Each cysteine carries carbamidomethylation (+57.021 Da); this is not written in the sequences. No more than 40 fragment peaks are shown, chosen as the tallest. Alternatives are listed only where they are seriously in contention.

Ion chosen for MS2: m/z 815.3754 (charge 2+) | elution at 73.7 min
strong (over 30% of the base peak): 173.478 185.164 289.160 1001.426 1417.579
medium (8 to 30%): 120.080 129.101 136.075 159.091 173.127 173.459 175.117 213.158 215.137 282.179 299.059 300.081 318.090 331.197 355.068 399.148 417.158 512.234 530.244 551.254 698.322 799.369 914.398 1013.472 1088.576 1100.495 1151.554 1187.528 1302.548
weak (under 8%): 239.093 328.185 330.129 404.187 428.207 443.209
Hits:
1) LVDDSVSDTFFDNR, probability 99%
PTMs: none
Molecular formula: C70H104N18O27
Calculated monoisotopic mass: 1628.7318 Da
Precursor mass error: +2.7 ppm
Precursor neutral mass: 1628.736 Da
Peak identities:
y_1: 175.12
y_2: 289.16
y_3: 404.19
y_4: 551.25
y_5: 698.32
y_6: 799.37
y_7: 914.40
y_8: 1001.43
y_9: 1100.50
y_10: 1187.53
y_11: 1302.55
y_12: 1417.58
b_2: 213.16
b_3: 328.19
b_4: 443.21
b_5: 530.24
b_5-H2O: 512.23
a_2: 185.16
internal DDS-H2O: 300.08
internal DDS: 318.09
internal VDD: 330.13
internal VDDS: 417.16
immonium F: 120.08

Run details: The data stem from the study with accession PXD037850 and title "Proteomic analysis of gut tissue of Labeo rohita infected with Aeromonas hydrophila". This sample is of Labeo rohita origin. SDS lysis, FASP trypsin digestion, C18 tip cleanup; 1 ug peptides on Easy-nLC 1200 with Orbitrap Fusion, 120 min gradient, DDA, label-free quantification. Digestion protease: trypsin. How were the spectra acquired? On Orbitrap Fusion, using HCD.